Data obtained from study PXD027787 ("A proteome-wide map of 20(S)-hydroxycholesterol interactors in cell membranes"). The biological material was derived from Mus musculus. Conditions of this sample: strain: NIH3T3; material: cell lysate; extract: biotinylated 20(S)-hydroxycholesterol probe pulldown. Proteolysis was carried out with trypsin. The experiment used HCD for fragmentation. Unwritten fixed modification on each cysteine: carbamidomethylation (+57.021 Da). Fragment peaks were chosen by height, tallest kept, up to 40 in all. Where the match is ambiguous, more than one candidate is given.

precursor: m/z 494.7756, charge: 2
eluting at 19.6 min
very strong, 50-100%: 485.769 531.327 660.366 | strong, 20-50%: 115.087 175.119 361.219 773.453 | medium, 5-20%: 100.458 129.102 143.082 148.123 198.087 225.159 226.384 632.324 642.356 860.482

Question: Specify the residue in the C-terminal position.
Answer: Arginine [R].

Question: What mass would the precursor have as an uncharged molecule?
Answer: Take the m/z, subtract 1.00728, multiply what remains by 2, and you get 987.537 Da.

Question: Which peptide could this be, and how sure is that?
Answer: QSLEGLSVR
Certainty: 0.99

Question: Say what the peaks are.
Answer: 175.12 is y1; 198.09 is b2-H2O; 361.22 is y3; 485.77 is precursor-H2O++; 531.33 is y5; 642.36 is y6-H2O; 660.37 is y6; 773.45 is y7; 860.48 is y8